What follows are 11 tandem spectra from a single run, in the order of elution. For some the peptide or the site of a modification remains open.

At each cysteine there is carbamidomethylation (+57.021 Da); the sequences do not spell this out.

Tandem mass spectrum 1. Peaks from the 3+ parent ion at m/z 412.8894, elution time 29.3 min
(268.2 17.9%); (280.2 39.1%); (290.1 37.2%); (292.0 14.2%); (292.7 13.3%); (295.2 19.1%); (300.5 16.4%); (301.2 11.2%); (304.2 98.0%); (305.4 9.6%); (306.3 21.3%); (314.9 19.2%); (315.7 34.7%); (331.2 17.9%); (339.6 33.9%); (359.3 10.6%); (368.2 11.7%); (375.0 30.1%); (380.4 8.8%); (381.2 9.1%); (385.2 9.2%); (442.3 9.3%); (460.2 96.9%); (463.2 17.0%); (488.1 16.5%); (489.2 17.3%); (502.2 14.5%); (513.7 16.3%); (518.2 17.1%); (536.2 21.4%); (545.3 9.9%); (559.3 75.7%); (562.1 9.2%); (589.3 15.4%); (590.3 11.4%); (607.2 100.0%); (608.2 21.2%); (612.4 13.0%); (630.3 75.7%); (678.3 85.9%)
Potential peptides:
1) E[-18.0106]VTHSAAVEALK [0.60]
2) EVT[-18.0106]HSAAVEALK [0.25]
Neutral mass: 1235.646 Da
Marked peaks, taking the likeliest candidate:
280.2	y5^2
304.2	b6^2
315.7	y6^2
331.2	y3
339.6	b7^2
460.2	y4
463.2	y9^2
489.2	b10^2
513.7	y10^2
518.2	b5-18
536.2	b5
559.3	y5
607.2	b6
608.2	b6 iso1
630.3	y6
678.3	b7

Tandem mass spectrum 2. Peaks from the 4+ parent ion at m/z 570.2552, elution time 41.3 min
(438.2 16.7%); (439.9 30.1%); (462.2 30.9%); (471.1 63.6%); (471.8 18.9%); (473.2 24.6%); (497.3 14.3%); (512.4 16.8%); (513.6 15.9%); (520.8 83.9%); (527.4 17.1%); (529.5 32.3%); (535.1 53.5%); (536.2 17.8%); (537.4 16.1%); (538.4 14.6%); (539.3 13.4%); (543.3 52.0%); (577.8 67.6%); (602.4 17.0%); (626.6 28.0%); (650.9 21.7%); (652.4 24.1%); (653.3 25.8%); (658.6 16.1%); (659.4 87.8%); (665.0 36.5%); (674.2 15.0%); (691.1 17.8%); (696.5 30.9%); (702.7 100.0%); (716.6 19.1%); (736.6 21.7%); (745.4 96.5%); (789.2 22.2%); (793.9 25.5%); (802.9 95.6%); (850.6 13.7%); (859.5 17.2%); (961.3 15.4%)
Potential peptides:
1) ATLDCLN[+0.9840]GDYNVEEGHGKER [0.98]
Chemical formula: C93H144N28O37S
Calculated mass: 2276.9968 Da
Precursor error: -2.2 ppm
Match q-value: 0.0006
Neutral mass: 2276.992 Da
Order taken from the database: A1-T2, D4-C5, G8-D9, V12-R20
Marked peaks:
439.9	y11^3
520.8	y9^2
577.8	y10^2
659.4	y11^2
665.0	y17^3
674.2	b6
702.7	y18^3
745.4	y13^2
789.2	b7 or b14-18^2
802.9	y14^2
859.5	y15^2
961.3	b9

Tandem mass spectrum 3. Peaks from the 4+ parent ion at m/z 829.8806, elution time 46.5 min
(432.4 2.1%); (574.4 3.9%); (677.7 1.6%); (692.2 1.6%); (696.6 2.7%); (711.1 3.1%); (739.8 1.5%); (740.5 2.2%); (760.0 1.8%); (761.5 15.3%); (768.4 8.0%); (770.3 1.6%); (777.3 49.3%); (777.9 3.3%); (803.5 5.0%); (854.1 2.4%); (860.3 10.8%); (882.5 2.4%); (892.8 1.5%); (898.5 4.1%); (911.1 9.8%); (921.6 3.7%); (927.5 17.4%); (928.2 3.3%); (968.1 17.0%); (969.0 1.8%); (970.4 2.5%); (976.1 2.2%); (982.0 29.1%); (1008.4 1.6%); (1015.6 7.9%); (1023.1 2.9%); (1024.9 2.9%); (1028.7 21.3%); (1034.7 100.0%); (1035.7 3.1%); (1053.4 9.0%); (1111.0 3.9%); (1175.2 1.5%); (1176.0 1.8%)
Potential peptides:
1) SQGTYSDTKENGIN[+0.9840]GELTSADRETAEEVSAR [0.70]
2) SQGTYSDTKEN[+0.9840]GINGELTSADRETAEEVSAR [0.15]
Neutral mass: 3315.493 Da
Marked peaks, taking the likeliest candidate:
432.4	y4
574.4	y10^2
761.5	y7 or y14^2
768.4	b15-18^2
777.3	b15^2
860.3	y24^3
882.5	y16^2
911.1	y17^2
927.5	y26^3
968.1	b9 or y18^2
982.0	y27^3
1015.6	y28^3
1024.9	y19^2
1034.7	y29^3
1053.4	y20^2

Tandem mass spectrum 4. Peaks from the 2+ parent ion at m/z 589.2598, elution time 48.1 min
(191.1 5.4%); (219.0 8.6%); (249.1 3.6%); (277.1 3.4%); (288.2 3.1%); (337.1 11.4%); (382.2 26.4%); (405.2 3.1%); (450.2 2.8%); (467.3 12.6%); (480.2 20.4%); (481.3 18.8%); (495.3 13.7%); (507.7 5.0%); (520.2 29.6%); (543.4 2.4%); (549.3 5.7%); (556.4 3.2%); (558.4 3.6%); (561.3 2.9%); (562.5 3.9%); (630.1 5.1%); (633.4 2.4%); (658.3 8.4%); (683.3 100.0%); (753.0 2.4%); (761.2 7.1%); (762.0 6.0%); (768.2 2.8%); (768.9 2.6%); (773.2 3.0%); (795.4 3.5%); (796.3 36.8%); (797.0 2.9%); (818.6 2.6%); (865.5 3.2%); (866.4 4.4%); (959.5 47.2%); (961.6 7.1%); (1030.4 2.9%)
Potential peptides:
1) FAYLYDS[+27.9949]DR [0.85]
Chemical formula: C54H72N12O18
Calculated mass: 1176.5088 Da
Precursor error: -3.1 ppm
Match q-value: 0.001
Neutral mass: 1176.505 Da
Order taken from the database: S7-R9
Marked peaks:
191.1	a2
219.0	b2
382.2	b3
405.2	y3
467.3	a4
480.2	y7^2
495.3	b4
520.2	y4
658.3	b5
683.3	y5
796.3	y6
959.5	y7
1030.4	y8

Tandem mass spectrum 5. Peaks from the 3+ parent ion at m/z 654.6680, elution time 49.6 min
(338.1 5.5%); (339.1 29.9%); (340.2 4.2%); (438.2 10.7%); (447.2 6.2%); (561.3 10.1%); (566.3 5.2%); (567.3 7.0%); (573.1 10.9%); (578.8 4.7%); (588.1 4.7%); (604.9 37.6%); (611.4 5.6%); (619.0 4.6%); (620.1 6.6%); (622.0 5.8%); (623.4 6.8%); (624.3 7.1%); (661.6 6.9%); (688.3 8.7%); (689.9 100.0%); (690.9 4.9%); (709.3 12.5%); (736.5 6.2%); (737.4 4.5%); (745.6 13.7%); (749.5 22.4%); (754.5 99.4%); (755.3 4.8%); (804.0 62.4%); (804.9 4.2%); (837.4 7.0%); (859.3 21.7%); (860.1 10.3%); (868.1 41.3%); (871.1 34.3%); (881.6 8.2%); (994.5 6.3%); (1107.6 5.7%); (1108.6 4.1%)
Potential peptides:
1) QVQVEGLSGNIKFDQN[+0.9840]GK [0.90]
2) QVQVEGLSGNIKFDQ[+0.9840]NGK [0.10]
Chemical formula: C84H136N24O30
Calculated mass: 1960.9854 Da
Precursor error: -1.7 ppm
Neutral mass: 1960.982 Da
Order taken from the database: Q1-V2, V4-E5, G9-I11, F13-D14, Q15-K18
Marked peaks, taking the likeliest candidate:
339.1	b3-17
438.2	b4-17
447.2	y4
561.3	y10^2
566.3	b5-18
567.3	b5-17
573.1	y16-18^3
604.9	y11^2
623.4	b6-18
624.3	b6-17
661.6	y12^2
689.9	y13^2
709.3	y6
736.5	b7-18
745.6	y14-18^2
749.5	b14-18^2
754.5	b7 or y14^2
804.0	y15^2
837.4	y7
859.3	y16-18^2 or y16-17^2
868.1	y16^2
871.1	b16-18^2
994.5	b10-18
1107.6	b11-18

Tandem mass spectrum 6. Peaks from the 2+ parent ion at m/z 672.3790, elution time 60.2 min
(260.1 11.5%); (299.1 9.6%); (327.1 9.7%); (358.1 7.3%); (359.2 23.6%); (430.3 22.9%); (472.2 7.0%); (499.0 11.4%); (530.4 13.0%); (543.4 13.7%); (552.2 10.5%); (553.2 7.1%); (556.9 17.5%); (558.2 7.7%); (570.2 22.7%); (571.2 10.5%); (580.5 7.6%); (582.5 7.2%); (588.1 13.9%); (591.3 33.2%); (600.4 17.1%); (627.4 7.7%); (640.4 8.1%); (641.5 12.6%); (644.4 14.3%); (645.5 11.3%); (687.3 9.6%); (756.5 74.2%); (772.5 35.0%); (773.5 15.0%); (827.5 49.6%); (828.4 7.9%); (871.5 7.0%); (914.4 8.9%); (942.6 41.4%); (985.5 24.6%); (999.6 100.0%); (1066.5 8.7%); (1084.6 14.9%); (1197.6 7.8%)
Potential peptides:
1) GSSLGN[+0.9840]AVNLAVLK [0.98]
Chemical formula: C58H102N16O20
Calculated mass: 1342.7456 Da
Precursor error: -1.6 ppm
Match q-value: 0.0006
Neutral mass: 1342.743 Da
Order taken from the database: G1-S2
Marked peaks:
260.1	y2
327.1	b4-18
359.2	y3
430.3	y4
543.4	y5
556.9	y11^2
570.2	b7-18
588.1	b7
591.3	y12-18^2
600.4	y12^2
640.4	y6-17
687.3	b8
756.5	y7
827.5	y8
828.4	y8 iso1
914.4	b10
942.6	y9
985.5	b11
999.6	y10
1066.5	b12-18
1084.6	b12
1197.6	b13

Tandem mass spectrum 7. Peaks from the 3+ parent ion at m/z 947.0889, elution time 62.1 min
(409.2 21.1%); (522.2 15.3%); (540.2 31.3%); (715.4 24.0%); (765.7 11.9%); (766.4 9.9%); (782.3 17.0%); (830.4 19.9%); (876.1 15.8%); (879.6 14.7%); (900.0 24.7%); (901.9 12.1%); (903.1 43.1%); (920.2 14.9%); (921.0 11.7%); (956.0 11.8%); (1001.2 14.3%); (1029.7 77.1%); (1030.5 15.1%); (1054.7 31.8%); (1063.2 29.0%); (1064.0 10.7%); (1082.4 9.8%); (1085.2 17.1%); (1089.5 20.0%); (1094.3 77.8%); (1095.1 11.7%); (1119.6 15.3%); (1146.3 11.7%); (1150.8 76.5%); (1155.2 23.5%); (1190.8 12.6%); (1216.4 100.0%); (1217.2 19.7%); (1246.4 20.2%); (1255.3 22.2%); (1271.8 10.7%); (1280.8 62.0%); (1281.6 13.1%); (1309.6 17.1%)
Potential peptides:
1) [+27.9949]-NHEMLEGNERYEGYCVDLAAEIAK [0.90]
Chemical formula: C120H183N33O43S2
Calculated mass: 2838.2589 Da
Precursor error: -4.9 ppm
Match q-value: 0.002
Neutral mass: 2838.245 Da
Order taken from the database: N8-E9, R10-E12, G13-Y14, I22-K24
Marked peaks:
409.2	b3
522.2	b4-18
540.2	b4
715.4	y7
765.7	b12^2
782.3	b6
830.4	y8
876.1	b14^2
879.6	y15^2
900.0	y23^3
956.0	b15^2
1001.2	y17^2
1029.7	y18^2
1063.2	b17^2
1082.4	b9
1085.2	y19-18^2
1089.5	y10
1094.3	y19^2
1119.6	b18^2
1150.8	y20^2
1155.2	b19^2
1190.8	b20^2
1216.4	y21^2
1255.3	b21^2
1271.8	y22-18^2
1280.8	y22^2
1309.6	y12

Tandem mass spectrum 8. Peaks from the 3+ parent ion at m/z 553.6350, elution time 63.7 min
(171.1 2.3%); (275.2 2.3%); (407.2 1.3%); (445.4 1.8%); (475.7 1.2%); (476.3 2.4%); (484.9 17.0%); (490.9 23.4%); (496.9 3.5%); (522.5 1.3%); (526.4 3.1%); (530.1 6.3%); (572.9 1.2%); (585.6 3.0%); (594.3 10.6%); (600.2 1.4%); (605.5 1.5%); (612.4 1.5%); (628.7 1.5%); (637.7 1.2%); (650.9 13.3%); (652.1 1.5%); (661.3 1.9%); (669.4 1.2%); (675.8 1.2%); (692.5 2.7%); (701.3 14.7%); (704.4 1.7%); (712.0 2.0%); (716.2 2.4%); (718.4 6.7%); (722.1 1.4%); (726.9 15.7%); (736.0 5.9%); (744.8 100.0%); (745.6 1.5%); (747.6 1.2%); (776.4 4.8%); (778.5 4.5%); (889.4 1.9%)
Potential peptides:
1) GLSTLQAVLDS[+27.9949]AAEKK [0.85]
Chemical formula: C71H123N19O26
Calculated mass: 1657.8887 Da
Precursor error: -3.3 ppm
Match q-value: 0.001
Neutral mass: 1657.883 Da
Order taken from the database: G1-L2, Q6-V8, D10-E14
Marked peaks:
171.1	b2
275.2	y2
490.9	b10-18^2 or y14-18^3
496.9	y14^3
594.3	y11^2
650.9	y12^2
692.5	y13-18^2
701.3	y13^2
736.0	y14-18^2
744.8	y14^2
776.4	y7
889.4	y8

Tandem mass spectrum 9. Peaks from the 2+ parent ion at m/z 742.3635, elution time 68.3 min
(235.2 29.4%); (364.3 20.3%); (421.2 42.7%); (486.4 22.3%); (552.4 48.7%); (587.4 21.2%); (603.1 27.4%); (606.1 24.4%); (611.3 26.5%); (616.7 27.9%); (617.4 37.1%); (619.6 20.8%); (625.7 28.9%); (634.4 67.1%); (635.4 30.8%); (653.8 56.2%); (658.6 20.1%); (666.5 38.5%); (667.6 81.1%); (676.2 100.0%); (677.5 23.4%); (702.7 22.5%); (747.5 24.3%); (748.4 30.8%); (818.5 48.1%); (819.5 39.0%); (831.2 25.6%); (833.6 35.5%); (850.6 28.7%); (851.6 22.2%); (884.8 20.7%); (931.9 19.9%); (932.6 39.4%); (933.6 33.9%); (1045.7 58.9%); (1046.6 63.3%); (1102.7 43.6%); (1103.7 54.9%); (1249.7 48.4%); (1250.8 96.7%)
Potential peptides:
1) GYHYIIANLGFTD [0.99]
Chemical formula: C70H98N16O20
Calculated mass: 1482.7143 Da
Precursor error: -1.3 ppm
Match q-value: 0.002
Neutral mass: 1482.712 Da
Order taken from the database: G1-I5
Marked peaks:
235.2	y2
364.3	y3-18
552.4	y5
625.7	b11^2
634.4	b5
635.4	b5 iso1
666.5	y6
676.2	b12^2
747.5	b6
818.5	b7
850.6	y8
932.6	b8
1045.7	b9
1102.7	b10
1249.7	b11

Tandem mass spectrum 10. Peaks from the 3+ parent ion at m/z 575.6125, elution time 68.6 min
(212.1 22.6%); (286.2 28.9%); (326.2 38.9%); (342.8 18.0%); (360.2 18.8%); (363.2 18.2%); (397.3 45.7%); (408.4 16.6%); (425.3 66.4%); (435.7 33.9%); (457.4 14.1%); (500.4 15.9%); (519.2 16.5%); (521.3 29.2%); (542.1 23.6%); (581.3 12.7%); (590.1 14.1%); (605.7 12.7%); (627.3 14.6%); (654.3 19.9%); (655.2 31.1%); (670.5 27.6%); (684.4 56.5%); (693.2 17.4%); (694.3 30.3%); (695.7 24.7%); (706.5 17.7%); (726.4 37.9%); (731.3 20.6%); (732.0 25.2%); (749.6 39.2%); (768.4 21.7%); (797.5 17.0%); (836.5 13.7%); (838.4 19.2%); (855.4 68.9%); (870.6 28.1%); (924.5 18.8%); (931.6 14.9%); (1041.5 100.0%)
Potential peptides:
1) [+27.9949]-NSSYFVEWIPNNVK [0.25]
2) NS[+27.9949]SYFVEWIPNNVK [0.10]
3) NSS[+27.9949]YFVEWIPNNVK [0.05]
Neutral mass: 1723.816 Da
Marked peaks, taking the likeliest candidate:
212.1	b2-18
286.2	y5^2
342.8	y6^2
360.2	y3
435.7	y7^2
500.4	y8^2
521.3	b8^2
627.3	b5
684.4	y6
726.4	b6
731.3	b12-18^2
855.4	b7
870.6	y7
1041.5	b8

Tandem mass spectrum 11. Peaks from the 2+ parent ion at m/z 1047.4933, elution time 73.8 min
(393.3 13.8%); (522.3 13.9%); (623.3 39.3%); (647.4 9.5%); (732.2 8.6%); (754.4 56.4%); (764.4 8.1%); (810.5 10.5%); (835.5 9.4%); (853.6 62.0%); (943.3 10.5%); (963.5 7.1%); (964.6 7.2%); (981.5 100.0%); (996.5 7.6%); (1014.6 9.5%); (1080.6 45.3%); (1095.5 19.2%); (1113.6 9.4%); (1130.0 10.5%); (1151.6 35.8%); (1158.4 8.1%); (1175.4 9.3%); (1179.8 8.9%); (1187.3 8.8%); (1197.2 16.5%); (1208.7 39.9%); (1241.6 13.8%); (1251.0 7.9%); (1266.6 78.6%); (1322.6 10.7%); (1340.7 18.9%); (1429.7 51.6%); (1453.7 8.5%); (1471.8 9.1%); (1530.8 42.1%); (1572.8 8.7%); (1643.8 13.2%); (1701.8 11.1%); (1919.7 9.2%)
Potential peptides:
1) YTS[+27.9949]ALTYDAVQVMTEAFR [0.45]
2) YT[+27.9949]SALTYDAVQVMTEAFR [0.25]
3) [+27.9949]-YTSALTYDAVQVMTEAFR [0.10]
Neutral mass: 2092.972 Da
Marked peaks, taking the likeliest candidate:
393.3	y3
522.3	y4
623.3	y5
647.4	b6-18
754.4	y6
810.5	b7-18
835.5	y7-18
853.6	y7
943.3	b8
963.5	y8-18
964.6	y8-17
981.5	y8
996.5	b9-18
1014.6	b9
1080.6	y9
1095.5	b10-18
1113.6	b10
1151.6	y10
1241.6	b11
1266.6	y11
1322.6	b12-18
1340.7	b12
1429.7	y12
1453.7	b13-18
1471.8	b13
1530.8	y13
1572.8	b14
1643.8	y14
1701.8	b15

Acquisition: Organisms in this study: Mus musculus and Rattus norvegicus. The study asks how secreted Noelin (olfactomedin) proteins organize an extracellular network that anchors AMPA-type glutamate receptors. Solubilized brain membrane fractions from wild-type and Noelin knockout mice were affinity-purified with antibodies against Noelin-1, a His tag or the AMPA receptor subunits GluA1-4, and the co-purified proteins were identified by mass spectrometry. Sample conditions: method: Orbitrap Elite, nanoLC-MS/MS, CID top-10, positive; genotype: Noelin-1/2/3 triple knockout; treatment: affinity purification with anti-GluA1-4 antibody mix. The proteins had been digested by trypsin. The fragments were produced by CID. Fragment tolerance: 0.5 m/z.